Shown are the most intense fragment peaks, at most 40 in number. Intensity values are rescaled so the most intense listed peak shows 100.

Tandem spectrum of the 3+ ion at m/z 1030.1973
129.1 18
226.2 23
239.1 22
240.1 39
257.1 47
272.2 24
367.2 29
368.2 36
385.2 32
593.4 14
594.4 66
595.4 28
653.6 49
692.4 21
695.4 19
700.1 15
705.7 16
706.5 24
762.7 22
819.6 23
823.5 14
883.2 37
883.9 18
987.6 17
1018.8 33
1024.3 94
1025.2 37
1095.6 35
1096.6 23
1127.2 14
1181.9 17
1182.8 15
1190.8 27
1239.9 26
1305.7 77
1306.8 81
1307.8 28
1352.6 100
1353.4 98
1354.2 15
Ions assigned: y23++ at 1352.6, y12+ at 1305.7, y5+ at 594.4, y12++ at 653.6, b2+ at 257.1, b2-NH3+ at 240.1, b14-H2O++ at 883.2, b3-NH3+ at 368.2, y10+ at 1095.6, b3+ at 385.2, b3-H2O+ at 367.2, y5+ isotope at 595.4, y21++ at 1239.9, y2+ at 272.2, y10+ isotope at 1096.6, b2-H2O+ at 239.1, b6-NH3+ at 692.4, y6+ at 695.4, b2++ at 129.1, y25+++ at 987.6, y7+ at 823.5, b5-NH3+ at 593.4
Top candidate: QQQPQVQYYQHLLQPIGSQQTPPQPR picked at isotope +1 (medium, 80%)
Precursor neutral mass: 3087.570 Da (M+1 peak)

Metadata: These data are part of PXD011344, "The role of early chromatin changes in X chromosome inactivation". Sample: Mus musculus. Sample details: strain: TX1072 female embryonic stem cell line or derived clone; material: embryonic stem cell nuclear extract; extract: anti-FLAG immunoprecipitation, on-bead digest. Proteins were cut into peptides with trypsin. Mass spectrometer: Orbitrap Fusion. Fragmentation method: HCD. Fragment tolerance: 0.5 m/z.